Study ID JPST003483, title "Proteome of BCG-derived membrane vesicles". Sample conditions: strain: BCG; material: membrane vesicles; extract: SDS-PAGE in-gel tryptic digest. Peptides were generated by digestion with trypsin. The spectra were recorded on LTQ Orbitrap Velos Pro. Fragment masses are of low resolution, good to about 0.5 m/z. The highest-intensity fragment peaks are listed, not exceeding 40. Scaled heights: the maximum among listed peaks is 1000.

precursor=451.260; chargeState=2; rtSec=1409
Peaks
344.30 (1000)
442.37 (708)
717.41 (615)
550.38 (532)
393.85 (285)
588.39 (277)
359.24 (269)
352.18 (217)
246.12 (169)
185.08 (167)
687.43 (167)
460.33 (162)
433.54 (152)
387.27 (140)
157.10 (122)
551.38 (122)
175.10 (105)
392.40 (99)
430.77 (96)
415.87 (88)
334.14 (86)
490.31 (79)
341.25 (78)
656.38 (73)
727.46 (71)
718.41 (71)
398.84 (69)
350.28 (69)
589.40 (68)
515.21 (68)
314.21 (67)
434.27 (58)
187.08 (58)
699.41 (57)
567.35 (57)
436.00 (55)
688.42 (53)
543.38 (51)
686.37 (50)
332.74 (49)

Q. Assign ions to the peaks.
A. 175.10 y1, 246.12 y2, 359.24 y3, 460.33 y4, 588.39 y5, 717.41 y6, 415.87 y7 2+, 185.08 b2, 314.21 b3, 543.38 b5, 656.38 b6, 727.46 b7, 341.25 y3-H2O, 157.10 y1-H2O or a2, 442.37 precursor-H2O 2+, 589.40 y5 M+1, 718.41 y6 M+1

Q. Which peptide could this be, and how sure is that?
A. ALEQTLAR
Match confidence: very high